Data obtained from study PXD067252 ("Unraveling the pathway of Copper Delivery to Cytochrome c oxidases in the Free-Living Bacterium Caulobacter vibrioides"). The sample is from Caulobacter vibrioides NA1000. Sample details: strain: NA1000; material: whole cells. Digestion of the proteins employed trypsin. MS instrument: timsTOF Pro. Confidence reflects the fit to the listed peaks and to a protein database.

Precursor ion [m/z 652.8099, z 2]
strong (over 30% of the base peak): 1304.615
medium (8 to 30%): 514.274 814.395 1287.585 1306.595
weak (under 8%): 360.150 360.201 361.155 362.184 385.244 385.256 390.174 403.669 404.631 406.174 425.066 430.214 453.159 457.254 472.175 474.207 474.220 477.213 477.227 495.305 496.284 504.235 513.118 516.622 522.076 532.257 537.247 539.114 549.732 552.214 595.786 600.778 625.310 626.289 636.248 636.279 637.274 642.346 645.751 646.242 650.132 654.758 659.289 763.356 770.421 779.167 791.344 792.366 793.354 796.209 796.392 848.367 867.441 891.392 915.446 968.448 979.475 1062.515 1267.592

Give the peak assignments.
360.201 -> y3 +GQR, 457.254 -> y4 +P, 514.274 -> y5 +G, 814.395 -> y7 +YH, 915.446 -> y8 +T, 1062.515 -> y9 +F, 595.786 -> y10^2 +Q, 390.174 -> b4, 791.344 -> b7 +TYH, 848.367 -> b8 +G, 474.207 -> b5-17, 636.279 -> b6-18, 637.274 -> b6-17, 362.184 -> a4, 763.356 -> a7, 1304.615 -> p

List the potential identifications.
GGQFTYHGPGQR (99%)

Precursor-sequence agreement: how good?
The m/z should be 652.8102 in theory, so the error is -0.4 ppm.

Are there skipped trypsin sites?
It has none.